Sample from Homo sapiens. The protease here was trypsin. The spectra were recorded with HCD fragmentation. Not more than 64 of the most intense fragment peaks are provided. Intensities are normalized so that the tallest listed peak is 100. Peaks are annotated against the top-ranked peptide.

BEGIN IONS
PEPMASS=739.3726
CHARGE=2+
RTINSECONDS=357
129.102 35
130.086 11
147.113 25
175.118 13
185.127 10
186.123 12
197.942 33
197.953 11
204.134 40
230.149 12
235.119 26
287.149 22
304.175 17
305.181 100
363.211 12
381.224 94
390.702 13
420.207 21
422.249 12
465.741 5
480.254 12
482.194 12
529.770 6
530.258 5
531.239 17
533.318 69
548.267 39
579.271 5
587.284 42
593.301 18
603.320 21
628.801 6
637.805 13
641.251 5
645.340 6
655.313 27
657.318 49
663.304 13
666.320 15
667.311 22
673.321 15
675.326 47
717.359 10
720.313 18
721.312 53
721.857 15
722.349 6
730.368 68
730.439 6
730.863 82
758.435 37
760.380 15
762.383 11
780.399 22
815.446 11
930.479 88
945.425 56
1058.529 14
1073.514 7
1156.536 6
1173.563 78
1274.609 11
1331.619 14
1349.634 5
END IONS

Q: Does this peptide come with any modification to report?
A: None.

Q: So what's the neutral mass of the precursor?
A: The expression (m/z − 1.00728) × 2 evaluates to 1476.731 Da.

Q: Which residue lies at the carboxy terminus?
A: K = lysine.

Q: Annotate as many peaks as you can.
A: 147.113: y1, 204.134: y2, 305.181: y3, 420.207: y4, 548.267: y5, 720.313: y7, 945.425: y9, 1073.514: y10, 304.175: b2, 533.318: b4, 758.435: b6, 815.446: b7, 930.479: b8, 465.741: b8++, 1058.529: b9, 529.770: b9++, 1173.563: b10, 587.284: b10++, 1274.609: b11, 637.805: b11++, 1331.619: b12, 666.320: b12++, 129.102: y1-H2O, 130.086: y1-NH3, 186.123: y2-H2O, 530.258: y5-H2O, 531.239: y5-NH3, 579.271: y11-NH3++, 287.149: b2-NH3, 1156.536: b10-NH3, 628.801: b11-H2O++, 657.318: b12-H2O++, 730.439: a6, 730.368: prec-H2O++, 730.863: prec-NH3++, 230.149: internal TK, 641.251: internal PQGDQD

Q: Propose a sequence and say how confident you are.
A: FRTKPQGDQDTGK - firm, 99%

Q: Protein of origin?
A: Pentatricopeptide repeat-containing protein 1, mitochondrial (PTCD1, O75127), residues 677 to 689.

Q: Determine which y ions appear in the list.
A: y1, y2, y3, y4, y5, y7, y9 and y10.